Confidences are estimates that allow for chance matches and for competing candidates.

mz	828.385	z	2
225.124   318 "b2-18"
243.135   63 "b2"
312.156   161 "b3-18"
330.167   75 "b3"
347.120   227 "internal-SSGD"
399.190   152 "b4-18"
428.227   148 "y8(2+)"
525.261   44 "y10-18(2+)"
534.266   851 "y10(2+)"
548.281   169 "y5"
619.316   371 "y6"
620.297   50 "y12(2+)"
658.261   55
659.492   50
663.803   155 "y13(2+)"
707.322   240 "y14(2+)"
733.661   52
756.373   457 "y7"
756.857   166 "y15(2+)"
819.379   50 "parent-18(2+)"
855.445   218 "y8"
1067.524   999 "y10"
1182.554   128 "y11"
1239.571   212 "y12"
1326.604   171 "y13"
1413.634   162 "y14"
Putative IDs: {"[+42.0106]-TVSSGDPDVHATNSAR": 0.99}
Molecular formula: C66H106N22O28
Calculated mass: 1654.7547 Da
Explained intensity: 97%
Backbone bonds with an ion: 10 of 15

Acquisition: Proteins were subjected to digestion with trypsin. Fragmentation: HCD; instrument: Q Exactive.